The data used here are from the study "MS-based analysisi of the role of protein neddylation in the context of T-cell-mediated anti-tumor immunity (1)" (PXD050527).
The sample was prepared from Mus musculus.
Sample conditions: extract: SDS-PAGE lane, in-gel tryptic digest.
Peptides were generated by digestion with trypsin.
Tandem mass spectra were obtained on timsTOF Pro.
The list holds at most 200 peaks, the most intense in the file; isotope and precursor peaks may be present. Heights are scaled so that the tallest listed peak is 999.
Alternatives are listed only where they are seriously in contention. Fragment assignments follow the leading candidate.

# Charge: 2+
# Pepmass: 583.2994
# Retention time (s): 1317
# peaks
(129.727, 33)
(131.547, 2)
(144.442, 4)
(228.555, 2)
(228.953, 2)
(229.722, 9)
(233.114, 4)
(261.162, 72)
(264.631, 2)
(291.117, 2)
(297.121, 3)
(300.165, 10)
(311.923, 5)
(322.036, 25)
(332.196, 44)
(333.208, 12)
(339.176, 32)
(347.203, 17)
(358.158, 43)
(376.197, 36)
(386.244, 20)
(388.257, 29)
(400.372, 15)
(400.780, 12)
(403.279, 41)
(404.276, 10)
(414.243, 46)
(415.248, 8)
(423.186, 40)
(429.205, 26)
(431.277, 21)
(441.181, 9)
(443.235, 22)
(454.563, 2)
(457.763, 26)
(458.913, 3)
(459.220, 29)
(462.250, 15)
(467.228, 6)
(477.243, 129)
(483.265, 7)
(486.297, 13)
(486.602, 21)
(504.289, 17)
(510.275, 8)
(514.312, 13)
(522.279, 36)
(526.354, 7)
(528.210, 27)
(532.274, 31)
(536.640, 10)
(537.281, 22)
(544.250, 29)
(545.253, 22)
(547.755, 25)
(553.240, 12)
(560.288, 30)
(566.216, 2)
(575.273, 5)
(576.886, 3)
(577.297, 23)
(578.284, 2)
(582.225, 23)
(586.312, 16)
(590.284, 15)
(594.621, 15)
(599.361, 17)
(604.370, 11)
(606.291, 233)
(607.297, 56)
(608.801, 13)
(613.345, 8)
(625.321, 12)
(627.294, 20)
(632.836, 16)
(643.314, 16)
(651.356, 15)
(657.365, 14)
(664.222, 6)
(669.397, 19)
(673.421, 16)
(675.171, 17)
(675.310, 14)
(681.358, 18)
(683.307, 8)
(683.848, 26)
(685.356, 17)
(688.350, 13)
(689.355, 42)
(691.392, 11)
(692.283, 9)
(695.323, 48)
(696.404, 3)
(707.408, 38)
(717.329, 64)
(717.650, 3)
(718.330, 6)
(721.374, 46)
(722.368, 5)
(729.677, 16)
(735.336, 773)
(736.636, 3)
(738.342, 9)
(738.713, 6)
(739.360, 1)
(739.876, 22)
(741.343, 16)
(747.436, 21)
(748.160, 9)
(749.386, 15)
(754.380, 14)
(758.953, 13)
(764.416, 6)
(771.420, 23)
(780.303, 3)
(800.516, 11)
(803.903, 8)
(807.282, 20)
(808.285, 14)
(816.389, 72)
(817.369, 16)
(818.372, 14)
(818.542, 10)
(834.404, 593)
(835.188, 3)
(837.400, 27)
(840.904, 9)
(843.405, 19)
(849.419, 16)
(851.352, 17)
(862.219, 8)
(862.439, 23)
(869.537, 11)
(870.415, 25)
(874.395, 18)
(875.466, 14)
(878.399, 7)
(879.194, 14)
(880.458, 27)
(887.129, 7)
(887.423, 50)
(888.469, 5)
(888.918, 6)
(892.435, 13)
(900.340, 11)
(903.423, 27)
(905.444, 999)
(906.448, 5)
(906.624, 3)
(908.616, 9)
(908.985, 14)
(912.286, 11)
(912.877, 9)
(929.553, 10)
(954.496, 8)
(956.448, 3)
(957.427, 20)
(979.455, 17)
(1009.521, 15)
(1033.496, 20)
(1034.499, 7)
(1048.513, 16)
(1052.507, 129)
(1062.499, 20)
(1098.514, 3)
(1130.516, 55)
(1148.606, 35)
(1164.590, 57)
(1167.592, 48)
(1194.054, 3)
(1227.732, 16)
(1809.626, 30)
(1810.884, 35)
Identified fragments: 376.197 [y4], 477.243 [y5], 606.291 [y6], 735.336 [y7], 834.404 [y8], 905.444 [y9], 1052.507 [y10], 261.162 [b2], 332.196 [b3], 431.277 [b4], 689.355 [b6], 717.329 [y7-H2O], 816.389 [y8-H2O], 817.369 [y8-NH3], 887.423 [y9-H2O], 429.205 [internal-AVEE], 607.297 [y6 M+1], 718.330 [y7-H2O M+1], 818.372 [y8-NH3 M+1], 906.448 [y9 M+1]
Peptide: LFAVEETGGSR
Reliability: 99%
Theoretical neutral mass: 1164.5775 Da; Precursor error: +5.8 ppm; Explained intensity: 58%; Bonds covered: 7 of 10; Precursor neutral mass: 1164.584 Da